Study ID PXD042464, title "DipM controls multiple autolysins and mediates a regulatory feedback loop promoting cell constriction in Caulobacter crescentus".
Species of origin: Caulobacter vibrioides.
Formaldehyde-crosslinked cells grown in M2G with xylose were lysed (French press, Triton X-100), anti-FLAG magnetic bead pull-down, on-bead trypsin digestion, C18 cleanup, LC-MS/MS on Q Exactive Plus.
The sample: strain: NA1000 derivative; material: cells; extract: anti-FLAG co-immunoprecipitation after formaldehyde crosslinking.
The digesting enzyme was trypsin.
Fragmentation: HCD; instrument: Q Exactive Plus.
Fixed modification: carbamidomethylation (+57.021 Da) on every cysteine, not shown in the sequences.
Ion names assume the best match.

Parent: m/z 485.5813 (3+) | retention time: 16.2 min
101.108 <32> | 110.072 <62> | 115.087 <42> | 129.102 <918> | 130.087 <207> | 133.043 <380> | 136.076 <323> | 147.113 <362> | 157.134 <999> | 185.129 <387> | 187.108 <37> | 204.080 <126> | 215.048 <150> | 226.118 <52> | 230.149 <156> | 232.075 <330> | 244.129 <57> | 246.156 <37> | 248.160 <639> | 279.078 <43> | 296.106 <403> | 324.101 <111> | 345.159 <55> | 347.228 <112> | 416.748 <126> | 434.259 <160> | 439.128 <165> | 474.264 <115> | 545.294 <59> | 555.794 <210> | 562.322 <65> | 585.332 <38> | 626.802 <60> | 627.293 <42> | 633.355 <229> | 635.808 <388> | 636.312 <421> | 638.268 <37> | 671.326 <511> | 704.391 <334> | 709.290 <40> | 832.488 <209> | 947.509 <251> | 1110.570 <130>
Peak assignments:
- 157.134: a2
- 129.102: y1-H2O
- 248.160: y2
- 671.326: y12²⁺
- 636.312: y11²⁺ iso1
- 296.106: int. CY-CO
- 635.808: y11²⁺
- 185.129: b2
- 133.043: immonium C(cam)
- 147.113: y1
- 704.391: y7
- 232.075: int. AC
- 136.076: immonium Y
- 947.509: y9
- 633.355: y6
- 555.794: y10²⁺
- 832.488: y8
- 130.087: y1-NH3
- 439.128: int. CYD
- 434.259: y4
- 230.149: y2-H2O
- 1110.570: y10
- 416.748: y8²⁺
- 204.080: int. AC-CO
- 474.264: y9²⁺
- 347.228: y3
- 324.101: int. CY
- 562.322: y5
- 626.802: y11-H2O²⁺
- 545.294: y5-NH3
- 244.129: int. DK
- 345.159: b3
- 627.293: y11-NH3²⁺
- 187.108: int. SV
- 101.108: immonium K
Proposed sequence: LACYDKAAQSVTK
Probability: 0.99
PTMs: only the fixed ones; Chemical formula: C62H103N17O21S; Monoisotopic mass: 1453.7235 Da; Explained intensity: 95%; Bond coverage: 12 of 12; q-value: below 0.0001; Organism: Caulobacter vibrioides; Precursor neutral mass: 1453.722 Da